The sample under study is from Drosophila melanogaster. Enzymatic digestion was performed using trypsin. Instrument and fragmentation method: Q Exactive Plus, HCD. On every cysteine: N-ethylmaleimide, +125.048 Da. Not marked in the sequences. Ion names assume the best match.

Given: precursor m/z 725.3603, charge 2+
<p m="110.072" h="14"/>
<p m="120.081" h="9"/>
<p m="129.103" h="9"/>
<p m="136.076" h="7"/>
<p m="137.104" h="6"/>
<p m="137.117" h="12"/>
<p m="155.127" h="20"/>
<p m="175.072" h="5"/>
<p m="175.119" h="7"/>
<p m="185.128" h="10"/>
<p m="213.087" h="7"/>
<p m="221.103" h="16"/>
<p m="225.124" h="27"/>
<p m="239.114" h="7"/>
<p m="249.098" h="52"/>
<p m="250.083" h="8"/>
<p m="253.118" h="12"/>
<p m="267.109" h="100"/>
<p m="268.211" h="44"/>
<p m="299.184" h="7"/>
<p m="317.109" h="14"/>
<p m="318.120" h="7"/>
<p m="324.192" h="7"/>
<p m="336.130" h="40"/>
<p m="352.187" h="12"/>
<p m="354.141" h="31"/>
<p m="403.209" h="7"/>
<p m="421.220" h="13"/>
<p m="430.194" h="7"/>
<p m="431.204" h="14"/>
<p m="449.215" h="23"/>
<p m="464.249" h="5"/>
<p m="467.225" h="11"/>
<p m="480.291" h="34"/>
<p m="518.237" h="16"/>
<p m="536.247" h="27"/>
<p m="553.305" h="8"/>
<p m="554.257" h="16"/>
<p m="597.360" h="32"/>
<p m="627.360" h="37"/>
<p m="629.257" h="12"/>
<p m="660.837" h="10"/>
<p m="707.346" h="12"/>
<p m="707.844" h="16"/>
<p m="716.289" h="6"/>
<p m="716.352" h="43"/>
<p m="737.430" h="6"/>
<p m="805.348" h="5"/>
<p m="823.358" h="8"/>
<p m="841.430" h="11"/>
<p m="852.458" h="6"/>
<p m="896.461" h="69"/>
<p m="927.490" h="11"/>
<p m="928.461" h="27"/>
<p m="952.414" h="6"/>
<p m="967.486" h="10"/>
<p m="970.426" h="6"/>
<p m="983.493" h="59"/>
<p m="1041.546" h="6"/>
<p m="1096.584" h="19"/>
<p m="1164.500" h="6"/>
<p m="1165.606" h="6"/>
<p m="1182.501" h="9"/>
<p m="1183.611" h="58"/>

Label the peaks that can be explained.
110.072,imm. H
120.081,imm. F
137.117,y1-18
155.127,y1
213.087,PD internal
239.114,a2
249.098,b2-18
267.109,b2
268.211,y2
336.130,b3-18
354.141,b3
449.215,b4-18
467.225,b4
480.291,y4
536.247,b5-18
554.257,b5
627.360,y5
629.257,PGDFPD internal
660.837,y12(2+)
716.352,precursor-18(2+)
805.348,b8-18
823.358,b8
896.461,y8
952.414,b9-18
970.426,b9
983.493,y9
1096.584,y10
1164.500,b11-18
1165.606,y11-18
1182.501,b11
1183.611,y11

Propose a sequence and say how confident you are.
EHSISPGDFPDIK[Label:13C(6)15N(2)]
Match confidence: 99%

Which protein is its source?
AT21416p (Past1, Q8T8W3), residues 348 to 360.